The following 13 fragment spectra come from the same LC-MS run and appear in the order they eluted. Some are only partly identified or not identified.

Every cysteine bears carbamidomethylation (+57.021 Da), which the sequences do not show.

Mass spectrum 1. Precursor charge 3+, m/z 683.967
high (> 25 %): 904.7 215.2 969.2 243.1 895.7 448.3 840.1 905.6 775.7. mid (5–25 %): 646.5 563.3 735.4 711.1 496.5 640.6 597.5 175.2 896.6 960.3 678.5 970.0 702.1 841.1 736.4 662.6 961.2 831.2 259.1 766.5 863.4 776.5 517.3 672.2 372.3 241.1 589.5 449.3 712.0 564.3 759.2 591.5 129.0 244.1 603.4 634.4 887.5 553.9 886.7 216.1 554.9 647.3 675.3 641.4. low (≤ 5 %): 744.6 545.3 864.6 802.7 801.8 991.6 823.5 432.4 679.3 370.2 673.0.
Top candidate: LEEEEENADKKGDN[+0.9840]GTDR 98%
Chemical formula: C80H128N24O39; Backbone bonds with an ion: 13 of 17; Protein match: Uncharacterized protein (TGME49_210810, A0A125YQ78); Organism: Toxoplasma gondii; Stretches of unproven order: A8-D9, G12-D13, G15-D17
Identified fragments: 175.2 = y1 | 215.2 = a2 | 243.1 = b2 | 372.3 = b3 | 432.4 = y8^2+ | 448.3 = y4 | 449.3 = y4 13C | 496.5 = y9^2+ | 517.3 = y14^3+ | 563.3 = y5 | 564.3 = y5 13C | 589.5 = y11^2+ | 646.5 = y12^2+ | 702.1 = y13-H2O^2+ | 711.1 = y13^2+ | 735.4 = y7 | 736.4 = y7 13C | 744.6 = b13^2+ | 766.5 = y14-H2O^2+ | 775.7 = y14^2+ | 801.8 = b14^2+ | 840.1 = y15^2+ | 863.4 = y8 | 864.6 = y8 13C | 904.7 = y16^2+ | 969.2 = y17^2+ | 991.6 = y9

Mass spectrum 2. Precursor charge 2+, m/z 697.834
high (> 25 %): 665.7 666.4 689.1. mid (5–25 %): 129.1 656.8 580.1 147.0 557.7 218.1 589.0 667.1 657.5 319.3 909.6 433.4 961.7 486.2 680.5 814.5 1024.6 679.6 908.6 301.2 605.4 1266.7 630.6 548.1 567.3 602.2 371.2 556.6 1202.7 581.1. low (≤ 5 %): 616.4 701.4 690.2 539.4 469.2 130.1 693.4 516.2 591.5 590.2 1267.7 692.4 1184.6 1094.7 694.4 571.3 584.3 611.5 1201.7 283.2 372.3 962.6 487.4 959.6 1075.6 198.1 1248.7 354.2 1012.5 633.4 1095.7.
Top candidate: KGNADSQLM[+15.9949]N[+0.9840]TAK 80%; or KGNADSQ[+0.9840]LM[+15.9949]NTAK 10%; or KGN[+0.9840]ADSQLM[+15.9949]NTAK 5%
The site of the modification is ambiguous.
Protein match: ADP/ATP translocase (TGME49_249900, A0A125YLS6); Organism: Toxoplasma gondii
Identified fragments for the leading candidate: 129.1 = y1-H2O | 147.0 = y1 | 218.1 = y2 | 283.2 = b3-NH3 | 301.2 = y3-H2O | 319.3 = y3 | 354.2 = b4-NH3 | 371.2 = b4 | 469.2 = b5-NH3 | 486.2 = b5 | 605.4 = y11^2+ | 689.1 = precursor-H2O^2+ | 701.4 = b7 | 814.5 = b8 | 909.6 = y8 | 961.7 = b9 | 962.6 = b9 13C | 1024.6 = y9 | 1266.7 = y12 | 1267.7 = y12 13C

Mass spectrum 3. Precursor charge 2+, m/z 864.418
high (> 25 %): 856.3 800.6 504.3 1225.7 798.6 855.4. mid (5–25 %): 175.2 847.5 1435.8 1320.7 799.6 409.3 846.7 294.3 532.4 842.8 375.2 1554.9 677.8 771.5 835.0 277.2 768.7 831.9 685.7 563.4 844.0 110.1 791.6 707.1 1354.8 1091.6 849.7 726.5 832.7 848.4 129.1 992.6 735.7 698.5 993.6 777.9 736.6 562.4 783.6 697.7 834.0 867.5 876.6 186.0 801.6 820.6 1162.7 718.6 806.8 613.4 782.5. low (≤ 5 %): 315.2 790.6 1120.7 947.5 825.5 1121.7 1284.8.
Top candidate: KEGHAEEESTSQGPLK selected as M+1 35%; or ADACSGRQRPPEVER 25%
More than one peptide fits the precursor and some of the fragments.
Identified fragments for the leading candidate: 110.1 = H immonium | 129.1 = y1-H2O | 315.2 = b3 | 409.3 = y8^2+ | 685.7 = b13^2+

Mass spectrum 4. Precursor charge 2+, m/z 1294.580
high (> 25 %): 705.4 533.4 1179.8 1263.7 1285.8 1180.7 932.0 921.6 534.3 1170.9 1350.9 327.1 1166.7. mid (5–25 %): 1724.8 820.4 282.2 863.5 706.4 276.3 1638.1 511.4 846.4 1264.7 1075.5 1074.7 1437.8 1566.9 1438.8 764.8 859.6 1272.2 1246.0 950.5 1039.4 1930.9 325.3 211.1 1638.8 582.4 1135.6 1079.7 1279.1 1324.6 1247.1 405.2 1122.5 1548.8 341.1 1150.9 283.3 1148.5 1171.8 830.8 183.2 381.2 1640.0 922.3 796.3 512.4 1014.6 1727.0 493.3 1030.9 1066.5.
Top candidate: NDPLAAGSHSAESSPSSATDGDKETR selected as M+1 99%
Chemical formula: C102H163N33O46; Backbone bonds with an ion: 19 of 25; Protein match: Transmembrane protein (TGME49_288710, S8GHE1); Organism: Toxoplasma gondii; Stretches of unproven order: N1-D2, G7-H9, S17-A18, G21-D22, T25-R26
Identified fragments: 276.3 = y2 | 327.1 = b3 | 405.2 = y3 | 493.3 = b5-H2O | 511.4 = b5 | 512.4 = b5 13C | 533.4 = y4 | 534.3 = y4 13C | 582.4 = b6 | 705.4 = y6 | 706.4 = y6 13C | 820.4 = y7 | 846.4 = b9-NH3 | 863.5 = b9 | 921.6 = y8 | 950.5 = b10 | 1074.7 = y22^2+ | 1079.7 = y10 | 1166.7 = y11 | 1179.8 = y24^2+ | 1263.7 = y12 | 1264.7 = y12 13C | 1324.6 = b14 | 1350.9 = y13 | 1437.8 = y14 | 1438.8 = y14 13C | 1548.8 = y15-H2O | 1566.9 = y15 | 1638.8 = a18 | 1724.8 = y17 | 1930.9 = y19-H2O

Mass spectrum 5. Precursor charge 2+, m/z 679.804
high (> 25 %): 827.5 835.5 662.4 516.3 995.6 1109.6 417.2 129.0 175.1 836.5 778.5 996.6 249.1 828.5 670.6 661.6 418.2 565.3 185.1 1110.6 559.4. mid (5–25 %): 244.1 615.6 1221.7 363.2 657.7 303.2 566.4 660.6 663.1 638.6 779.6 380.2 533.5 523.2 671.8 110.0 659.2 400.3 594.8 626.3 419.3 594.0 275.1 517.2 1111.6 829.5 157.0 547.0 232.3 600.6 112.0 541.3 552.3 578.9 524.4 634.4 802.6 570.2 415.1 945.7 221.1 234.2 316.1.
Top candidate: M[+15.9949]TNCGVYVNAGR selected as M+1 99%
Chemical formula: C54H88N18O19S2; Backbone bonds with an ion: 9 of 11; Protein match: glutamine--fructose-6-phosphate transaminase (isomerizing) (TGME49_231350, S8F2U3); Organism: Toxoplasma gondii; Stretches of unproven order: M1-T2, V6-Y7
Identified fragments: 175.1 = y1 | 221.1 = a2 | 232.3 = y2 | 249.1 = b2 | 303.2 = y3 | 363.2 = b3 | 400.3 = y4-NH3 | 417.2 = y4 | 516.3 = y5 | 517.2 = y5 13C | 523.2 = b4 | 552.3 = a5 | 670.6 = precursor-H2O^2+ | 778.5 = y7 | 779.6 = y7 13C | 835.5 = y8 | 836.5 = y8 13C | 995.6 = y9 | 996.6 = y9 13C | 1109.6 = y10 | 1110.6 = y10 13C

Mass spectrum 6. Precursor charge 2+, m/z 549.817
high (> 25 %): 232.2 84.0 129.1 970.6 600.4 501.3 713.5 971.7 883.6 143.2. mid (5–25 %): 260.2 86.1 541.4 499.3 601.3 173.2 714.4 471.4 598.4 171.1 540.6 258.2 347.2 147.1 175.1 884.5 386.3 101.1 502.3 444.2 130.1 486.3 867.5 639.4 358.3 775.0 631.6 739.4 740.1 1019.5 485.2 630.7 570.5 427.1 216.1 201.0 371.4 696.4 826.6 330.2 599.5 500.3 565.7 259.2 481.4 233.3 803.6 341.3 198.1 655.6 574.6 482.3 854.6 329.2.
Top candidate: KSGLIVGPN[+0.9840]GR 99%
Chemical formula: C47H83N15O15; Backbone bonds with an ion: 10 of 10; Protein match: Uncharacterized protein (TGME49_274120, S8GJQ7); Organism: Toxoplasma gondii; Stretches of unproven order: none
Identified fragments: 86.1 = L/I immonium | 101.1 = a1 | 175.1 = y1 | 198.1 = b2-H2O | 216.1 = b2 | 232.2 = y2 | 329.2 = y3-H2O | 330.2 = y3-NH3 | 347.2 = y3 | 358.3 = a4 | 386.3 = b4 | 427.1 = y4-NH3 | 444.2 = y4 | 471.4 = a5 | 481.4 = b5-H2O | 499.3 = b5 | 500.3 = b5 13C | 501.3 = y5 | 502.3 = y5 13C | 570.5 = a6 | 598.4 = b6 | 599.5 = b6 13C | 600.4 = y6 | 601.3 = y6 13C | 655.6 = b7 | 696.4 = y7-NH3 | 713.5 = y7 | 714.4 = y7 13C | 826.6 = y8 | 867.5 = b9 | 883.6 = y9 | 884.5 = y9 13C | 970.6 = y10 | 971.7 = y10 13C

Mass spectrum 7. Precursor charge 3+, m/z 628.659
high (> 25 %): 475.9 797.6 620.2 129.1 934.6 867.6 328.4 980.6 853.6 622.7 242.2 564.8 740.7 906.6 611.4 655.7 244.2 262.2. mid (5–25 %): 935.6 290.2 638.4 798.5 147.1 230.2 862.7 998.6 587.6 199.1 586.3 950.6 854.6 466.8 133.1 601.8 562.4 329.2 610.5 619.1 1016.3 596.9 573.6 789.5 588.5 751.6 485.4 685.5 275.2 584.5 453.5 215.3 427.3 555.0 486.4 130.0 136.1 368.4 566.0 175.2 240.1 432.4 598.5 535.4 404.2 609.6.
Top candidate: CENGLTVEKDVYVTKK selected as M+1 99%
Chemical formula: C81H135N21O28S; Backbone bonds with an ion: 7 of 15; Protein match: Uncharacterized protein (TGME49_231410, A0A125YYF7); Organism: Toxoplasma gondii; Stretches of unproven order: C1-E2, G4-L5, T6-E8, K9-V11, Y12-T14
Identified fragments: 129.1 = y1-H2O | 133.1 = a1 | 136.1 = Y immonium | 147.1 = y1 | 275.2 = y2 | 290.2 = b2 | 404.2 = b3 | 564.8 = b10-H2O^2+ | 622.7 = precursor-H2O^3+ | 638.4 = y5 | 655.7 = y11^2+ | 740.7 = y13^2+ | 797.6 = y14^2+ | 980.6 = y8

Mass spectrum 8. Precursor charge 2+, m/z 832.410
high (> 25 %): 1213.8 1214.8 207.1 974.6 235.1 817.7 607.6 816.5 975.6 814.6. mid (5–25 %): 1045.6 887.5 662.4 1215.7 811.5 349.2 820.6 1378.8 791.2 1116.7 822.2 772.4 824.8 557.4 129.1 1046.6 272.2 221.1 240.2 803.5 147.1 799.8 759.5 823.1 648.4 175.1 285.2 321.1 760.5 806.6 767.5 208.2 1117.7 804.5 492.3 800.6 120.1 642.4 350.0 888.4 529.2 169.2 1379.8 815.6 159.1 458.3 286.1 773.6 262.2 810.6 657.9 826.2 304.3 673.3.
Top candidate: SFSQPAASAGSDVVSPR selected as M+1 99%
Chemical formula: C70H111N21O26; Backbone bonds with an ion: 12 of 16; Protein match: Centrosome-associated protein CEP250L1 (CEP250L1, S8F3G6); Organism: Toxoplasma gondii; Stretches of unproven order: S1-F2, S3-Q4, S11-D12, V14-S15
Identified fragments: 120.1 = F immonium | 175.1 = y1 | 207.1 = a2 | 235.1 = b2 | 272.2 = y2 | 304.3 = b3-H2O | 458.3 = y4 | 557.4 = y5 | 607.6 = y13^2+ | 759.5 = y7 | 816.5 = y8 | 887.5 = y9 | 888.4 = y9 13C | 974.6 = y10 | 975.6 = y10 13C | 1045.6 = y11 | 1046.6 = y11 13C | 1116.7 = y12 | 1117.7 = y12 13C | 1213.8 = y13 | 1214.8 = y13 13C

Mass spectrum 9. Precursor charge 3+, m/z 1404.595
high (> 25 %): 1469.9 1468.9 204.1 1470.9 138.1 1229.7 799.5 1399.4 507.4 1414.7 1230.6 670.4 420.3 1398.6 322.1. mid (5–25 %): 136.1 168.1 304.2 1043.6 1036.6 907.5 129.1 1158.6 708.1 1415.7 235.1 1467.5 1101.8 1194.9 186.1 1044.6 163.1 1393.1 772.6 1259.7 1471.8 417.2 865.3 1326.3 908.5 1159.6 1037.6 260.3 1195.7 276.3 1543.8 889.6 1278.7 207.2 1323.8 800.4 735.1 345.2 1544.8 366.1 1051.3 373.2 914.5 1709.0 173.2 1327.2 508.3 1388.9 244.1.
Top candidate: YASITDKQEGGQGTEEEGETNEENAEGKADEDEYSCLK selected as M+1 55%; or YASITDKQEGGQGTEEEGETNEEN[+0.9840]AEGKADEDEYSCLK 25%; or YASITDKQEGGQGTEEEGETN[+0.9840]EENAEGKADEDEYSCLK 15%
Deamidation and a 13C precursor both add about 1 Da.
Protein match: Translocation protein SEC62 (TGME49_293570, S8GVG0); Organism: Toxoplasma gondii
Identified fragments for the leading candidate: 207.2 = a2 | 235.1 = b2 | 260.3 = y2 | 304.2 = b3-H2O | 322.1 = b3 | 417.2 = b4-H2O | 420.3 = y3 | 507.4 = y4 | 508.3 = y4 13C | 670.4 = y5 | 708.1 = y12^2+ | 735.1 = y19^3+ | 772.6 = y13^2+ | 799.5 = y6 | 800.4 = y6 13C | 889.6 = b8-H2O | 907.5 = b8 | 908.5 = b8 13C | 914.5 = y7 | 1036.6 = b9 | 1037.6 = b9 13C | 1043.6 = y8 | 1044.6 = y8 13C | 1101.8 = y19^2+ | 1158.6 = y9 | 1159.6 = y9 13C | 1194.9 = y21^2+ | 1229.7 = y10 | 1230.6 = y10 13C | 1278.7 = b12 | 1323.8 = y23^2+ | 1398.6 = precursor-H2O^3+ | 1399.4 = b26^2+ | 1414.7 = y12 | 1415.7 = y12 13C | 1467.5 = y26^2+ | 1543.8 = y13 | 1544.8 = y13 13C

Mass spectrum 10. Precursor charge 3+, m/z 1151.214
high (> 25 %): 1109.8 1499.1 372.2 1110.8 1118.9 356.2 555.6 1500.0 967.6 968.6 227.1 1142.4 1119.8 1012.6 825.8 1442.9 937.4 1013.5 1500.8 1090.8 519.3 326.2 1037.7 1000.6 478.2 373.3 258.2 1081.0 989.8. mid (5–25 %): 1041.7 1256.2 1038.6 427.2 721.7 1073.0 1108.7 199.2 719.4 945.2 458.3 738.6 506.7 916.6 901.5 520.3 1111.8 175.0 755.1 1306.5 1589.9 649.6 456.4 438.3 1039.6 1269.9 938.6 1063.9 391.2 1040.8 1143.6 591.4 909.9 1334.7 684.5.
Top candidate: VPEEPCAGTTAQRFDSSESEYPPPVSIFPQK selected as M+1 90%
Chemical formula: C152H228N38O52S; Backbone bonds with an ion: 10 of 30; Protein match: Uncharacterized protein (TGME49_244470, S8GFE9); Organism: Toxoplasma gondii; Stretches of unproven order: V1-E3, P5-A7, T9-Y21, P24-V25, S26-I27, P29-K31
Identified fragments: 258.2 = y2-NH3 | 326.2 = b3 | 372.2 = y3 | 373.3 = y3 13C | 427.2 = a4 | 458.3 = y8^2+ | 519.3 = y4 | 555.6 = y10^2+ | 719.4 = y6 | 945.2 = y17-H2O^2+ | 1012.6 = y9 | 1013.5 = y9 13C | 1081.0 = b20-H2O^2+ | 1109.8 = y10 | 1110.8 = y10 13C | 1306.5 = y23^2+ | 1334.7 = y24^2+ | 1499.1 = y27^2+

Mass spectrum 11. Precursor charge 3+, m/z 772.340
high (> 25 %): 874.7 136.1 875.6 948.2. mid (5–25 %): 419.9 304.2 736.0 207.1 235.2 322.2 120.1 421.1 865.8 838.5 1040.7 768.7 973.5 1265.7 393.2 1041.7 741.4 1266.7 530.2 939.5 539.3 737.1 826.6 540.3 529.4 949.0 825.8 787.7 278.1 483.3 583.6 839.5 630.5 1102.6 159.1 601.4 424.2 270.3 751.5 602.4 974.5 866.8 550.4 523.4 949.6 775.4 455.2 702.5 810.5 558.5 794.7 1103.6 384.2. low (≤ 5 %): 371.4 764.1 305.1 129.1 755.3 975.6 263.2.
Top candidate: GTYVFPN[+0.9840]GNVYEGEWAHDMK 55%; or GTYVFPNGN[+0.9840]VYEGEWAHDMK 25%
The site of the modification is ambiguous.
Protein match: Membrane occupation and recognition nexus protein MORN1 (MORN1, A0A125YJY8); Organism: Toxoplasma gondii
Identified fragments for the leading candidate: 120.1 = F immonium | 129.1 = y1-H2O | 136.1 = Y immonium | 278.1 = y2 | 304.2 = b3-H2O | 322.2 = b3 | 393.2 = y3 | 421.1 = b4 | 530.2 = y4 | 550.4 = b5-H2O | 601.4 = y5 | 768.7 = y13^2+ | 825.8 = y14^2+ | 874.7 = y15^2+ | 948.2 = y16^2+ | 973.5 = y8 | 974.5 = y8 13C | 1102.6 = y9 | 1103.6 = y9 13C | 1265.7 = y10 | 1266.7 = y10 13C

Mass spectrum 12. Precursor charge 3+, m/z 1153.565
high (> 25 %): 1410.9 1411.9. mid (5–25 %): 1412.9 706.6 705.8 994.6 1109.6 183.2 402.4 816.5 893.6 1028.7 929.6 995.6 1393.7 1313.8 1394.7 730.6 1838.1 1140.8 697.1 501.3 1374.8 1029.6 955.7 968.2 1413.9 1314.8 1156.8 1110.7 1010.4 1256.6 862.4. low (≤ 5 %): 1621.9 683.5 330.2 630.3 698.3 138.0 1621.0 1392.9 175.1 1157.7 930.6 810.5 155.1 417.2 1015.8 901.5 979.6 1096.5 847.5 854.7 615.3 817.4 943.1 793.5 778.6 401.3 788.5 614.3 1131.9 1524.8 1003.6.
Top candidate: SKWVEGEIVQAM[+15.9949]AYDNPIPGFDTYNTINLR selected as M+1 99%
Chemical formula: C155H233N39O49S; Backbone bonds with an ion: 14 of 29; Protein match: Alpha-1,4 glucan phosphorylase (TGME49_310670, S8EYF4); Organism: Toxoplasma gondii; Stretches of unproven order: S1-E5, G6-E7, A11-M12, A13-N16, G20-F21, N25-R30
Identified fragments: 402.4 = y3 or b3 | 630.3 = b5 | 705.8 = y12^2+ | 730.6 = y6 | 788.5 = a7 | 816.5 = b7 | 817.4 = b7 13C | 893.6 = y7 | 929.6 = b8 | 930.6 = b8 13C | 968.2 = b17^2+ | 994.6 = y8 | 995.6 = y8 13C | 1028.7 = b9 | 1029.6 = b9 13C | 1109.6 = y9 | 1110.7 = y9 13C | 1156.8 = b10 | 1157.7 = b10 13C | 1313.8 = y11 | 1314.8 = y11 13C | 1374.8 = b12 | 1392.9 = y12-H2O | 1393.7 = y12-NH3 | 1394.7 = y12-NH3 13C | 1410.9 = y12 | 1411.9 = y12 13C | 1621.0 = y14 | 1838.1 = b16

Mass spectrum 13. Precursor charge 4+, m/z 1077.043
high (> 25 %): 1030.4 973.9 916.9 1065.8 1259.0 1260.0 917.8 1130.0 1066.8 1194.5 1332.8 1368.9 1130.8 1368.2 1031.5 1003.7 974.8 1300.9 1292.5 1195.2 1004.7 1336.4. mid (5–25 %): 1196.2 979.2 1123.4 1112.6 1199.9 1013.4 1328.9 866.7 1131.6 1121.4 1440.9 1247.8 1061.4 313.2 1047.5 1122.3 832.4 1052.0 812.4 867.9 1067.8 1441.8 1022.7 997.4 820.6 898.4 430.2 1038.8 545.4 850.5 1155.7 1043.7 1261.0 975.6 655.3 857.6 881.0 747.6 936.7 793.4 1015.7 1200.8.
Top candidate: GTTAVSPDHFVSQLQAM[+15.9949]EEQALN[+0.9840]PIQSESLRGPPIPGERV selected as M+2 75%; or GTTAVSPDHFVSQLQAM[+15.9949]EEQALNPIQ[+0.9840]SESLRGPPIPGERV selected as M+2 10%
Protein match: EF-hand domain-containing protein (TGME49_230350, A0A125YWX8); Organism: Toxoplasma gondii
Identified fragments for the leading candidate: 313.2 = b4-H2O | 430.2 = b5 | 747.6 = y14^2+ | 820.6 = b16^2+ | 916.9 = y17^2+ | 973.9 = y18^2+ | 1013.4 = b10 | 1112.6 = b11 | 1130.0 = y21^2+ | 1194.5 = y22^2+ | 1259.0 = y23^2+ | 1332.8 = y24^2+ | 1368.2 = y25^2+

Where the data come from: The sample derives from Toxoplasma gondii. Isolated conoid preparation run on 12% Bis-Tris SDS-PAGE, lanes cut into three sections and pooled, in-gel trypsin digestion; 2 h gradient on C18 CSH nanocolumn, Orbitrap Eclipse OT-IT-HCD. Proteolysis was carried out with trypsin. Mass spectrometer: Orbitrap Eclipse. Expect fragment mass errors of up to 0.5 m/z.